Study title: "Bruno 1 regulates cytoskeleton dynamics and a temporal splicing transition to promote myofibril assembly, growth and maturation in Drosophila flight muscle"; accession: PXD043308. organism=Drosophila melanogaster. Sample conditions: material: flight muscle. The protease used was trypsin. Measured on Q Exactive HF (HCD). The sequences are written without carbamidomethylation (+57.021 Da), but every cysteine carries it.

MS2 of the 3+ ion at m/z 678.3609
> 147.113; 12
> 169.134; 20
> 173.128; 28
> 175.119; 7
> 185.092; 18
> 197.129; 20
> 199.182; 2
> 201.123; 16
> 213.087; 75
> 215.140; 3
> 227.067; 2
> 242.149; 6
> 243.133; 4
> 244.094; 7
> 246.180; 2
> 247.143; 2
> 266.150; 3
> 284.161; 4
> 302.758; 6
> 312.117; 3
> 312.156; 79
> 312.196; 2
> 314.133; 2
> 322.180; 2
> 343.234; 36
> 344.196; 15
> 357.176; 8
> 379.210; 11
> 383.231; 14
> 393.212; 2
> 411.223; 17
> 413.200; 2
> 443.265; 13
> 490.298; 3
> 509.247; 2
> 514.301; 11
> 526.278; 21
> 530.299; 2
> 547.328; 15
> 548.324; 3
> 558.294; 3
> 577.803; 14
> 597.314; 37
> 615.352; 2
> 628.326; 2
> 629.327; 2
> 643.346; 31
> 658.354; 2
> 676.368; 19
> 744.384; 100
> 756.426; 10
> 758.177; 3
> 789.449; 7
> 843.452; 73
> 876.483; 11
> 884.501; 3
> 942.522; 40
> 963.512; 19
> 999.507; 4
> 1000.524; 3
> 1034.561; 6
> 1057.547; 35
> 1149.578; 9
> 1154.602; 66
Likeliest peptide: PVFVAELQDASSIEGFPVK
Estimated probability: 99%
Modified residues: none
Precursor error: +4.5 ppm
Share of listed intensity explained: 28%
Bond coverage: 17 of 18
Protein: Protein Obscurin (Obsc, A8DYP0)
Residues: 2415-2433
Species: Drosophila melanogaster
Peaks accounted for:
| m/z | ion |
|---|---|
| 147.113 | y1 |
| 169.134 | a2 |
| 197.129 | b2 |
| 246.180 | y2 |
| 343.234 | y3 |
| 344.196 | b3 |
| 357.176 | internal-LQD |
| 443.265 | b4 |
| 490.298 | y4 |
| 514.301 | b5 |
| 530.299 | y5-17 |
| 547.328 | y5 |
| 615.352 | a6 |
| 643.346 | b6 |
| 658.354 | y6-18 |
| 676.368 | y6 |
| 756.426 | b7 |
| 789.449 | y7 |
| 876.483 | y8 |
| 884.501 | b8 |
| 963.512 | y9 |
| 999.507 | b9 |
| 1034.561 | y10 |
| 1149.578 | y11 |